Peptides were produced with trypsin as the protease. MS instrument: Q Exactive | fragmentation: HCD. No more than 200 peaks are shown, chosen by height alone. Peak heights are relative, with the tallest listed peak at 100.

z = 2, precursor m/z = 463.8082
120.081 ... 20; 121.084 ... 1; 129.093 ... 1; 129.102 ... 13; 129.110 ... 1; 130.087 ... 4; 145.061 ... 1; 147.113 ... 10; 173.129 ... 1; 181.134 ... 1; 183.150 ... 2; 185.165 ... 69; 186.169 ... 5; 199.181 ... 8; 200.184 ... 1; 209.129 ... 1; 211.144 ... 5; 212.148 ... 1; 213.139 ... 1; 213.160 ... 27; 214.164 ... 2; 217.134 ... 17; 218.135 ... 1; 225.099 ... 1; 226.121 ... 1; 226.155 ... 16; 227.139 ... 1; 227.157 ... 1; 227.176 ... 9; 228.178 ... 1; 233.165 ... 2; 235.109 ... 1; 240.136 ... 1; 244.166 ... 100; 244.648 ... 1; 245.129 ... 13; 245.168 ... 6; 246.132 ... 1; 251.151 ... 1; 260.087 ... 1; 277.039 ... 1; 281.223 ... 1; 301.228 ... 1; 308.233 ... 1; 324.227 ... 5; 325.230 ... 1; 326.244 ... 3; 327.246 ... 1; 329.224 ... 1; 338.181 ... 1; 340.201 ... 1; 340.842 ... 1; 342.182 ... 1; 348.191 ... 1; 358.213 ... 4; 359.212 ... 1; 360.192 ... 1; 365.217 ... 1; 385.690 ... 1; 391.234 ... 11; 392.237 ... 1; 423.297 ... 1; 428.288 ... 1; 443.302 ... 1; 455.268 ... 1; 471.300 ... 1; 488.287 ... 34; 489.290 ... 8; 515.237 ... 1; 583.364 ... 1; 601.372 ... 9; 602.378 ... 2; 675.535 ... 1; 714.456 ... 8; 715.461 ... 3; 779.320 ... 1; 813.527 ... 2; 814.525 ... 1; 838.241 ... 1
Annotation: 120.08 Imm-F, 121.08 Imm-F isotope, 129.10 y1-H2O, 130.09 y1-NH3, 147.11 y1, 183.15 int(LP-CO), 185.17 a2, 186.17 a2 isotope, 199.18 int(IL-CO), 200.18 int(IL-CO) isotope, 211.14 int(LP), 212.15 int(LP) isotope, 213.16 b2, 214.16 b2 isotope, 217.13 int(PF-CO), 218.14 int(PF-CO) isotope, 226.16 y2-H2O, 227.14 y2-NH3, 227.16 y2-H2O isotope, 227.18 int(IL), 228.18 int(IL) isotope, 244.17 y2, 244.65 y4²⁺, 245.13 int(PF), 245.17 y2 isotope, 246.13 int(PF) isotope, 308.23 b3-H2O, 324.23 int(ILP), 325.23 int(ILP) isotope, 326.24 b3, 327.25 b3 isotope, 342.18 int(PFP), 358.21 int(LPF), 359.21 int(LPF) isotope, 391.23 y3, 392.24 y3 isotope, 423.30 int(VILP), 455.27 int(LPFP), 471.30 int(ILPF), 488.29 y4, 489.29 y4 isotope, 601.37 y5, 602.38 y5 isotope, 714.46 y6, 715.46 y6 isotope, 813.53 y7, 814.53 y7 isotope
Top hit: LVILPFPK
How sure: high
PTMs: none
Theoretical neutral mass: 925.6001 Da
Mass error: +1.9 ppm
Bond coverage: 7 of 7
Measured neutral mass: 925.602 Da